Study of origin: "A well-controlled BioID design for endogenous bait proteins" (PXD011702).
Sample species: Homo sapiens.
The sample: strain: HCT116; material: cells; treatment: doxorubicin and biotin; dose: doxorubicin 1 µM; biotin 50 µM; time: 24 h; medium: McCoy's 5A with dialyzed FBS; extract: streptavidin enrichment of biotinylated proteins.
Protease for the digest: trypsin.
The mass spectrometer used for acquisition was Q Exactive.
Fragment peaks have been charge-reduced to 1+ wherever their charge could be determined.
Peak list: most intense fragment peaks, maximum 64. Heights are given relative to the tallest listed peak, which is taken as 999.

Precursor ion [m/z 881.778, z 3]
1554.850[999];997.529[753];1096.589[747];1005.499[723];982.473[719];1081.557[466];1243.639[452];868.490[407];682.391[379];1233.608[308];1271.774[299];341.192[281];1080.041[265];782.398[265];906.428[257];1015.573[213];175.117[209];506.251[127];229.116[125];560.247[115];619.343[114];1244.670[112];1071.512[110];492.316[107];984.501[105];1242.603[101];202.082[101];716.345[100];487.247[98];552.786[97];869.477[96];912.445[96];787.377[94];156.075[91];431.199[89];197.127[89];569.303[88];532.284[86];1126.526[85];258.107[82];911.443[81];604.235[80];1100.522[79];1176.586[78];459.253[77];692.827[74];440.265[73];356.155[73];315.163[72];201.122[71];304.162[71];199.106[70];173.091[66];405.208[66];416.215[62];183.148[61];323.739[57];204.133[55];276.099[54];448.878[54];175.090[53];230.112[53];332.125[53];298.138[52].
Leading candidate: HSPESPSIAVVESELVAEYITTER (99%)
Chemical formula: C115H183N29O42
Calculated monoisotopic mass: 2642.3075 Da
Bonds covered: 13 of 23
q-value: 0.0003
Protein match: BRCA2-interacting transcriptional repressor EMSY (EMSY, Q7Z589)
Residues: 817-840
Protein's organism: Homo sapiens
Neutral mass: 2642.312 Da
Order not fixed by the main ion series: H1-A9, S13-L15
Peak annotations: 1005.499 -> b10 | 982.473 -> y8 | 1081.557 -> y9 | 1233.608 -> b12 | 782.398 -> y6 | 906.428 -> b9 | 175.117 -> y1 | 506.251 -> y4 | 619.343 -> y5 | 716.345 -> b14-H2O 2+ | 552.786 -> b11 2+ | 532.284 -> y9-H2O 2+ | 911.443 -> y7 | 304.162 -> y2 | 405.208 -> y3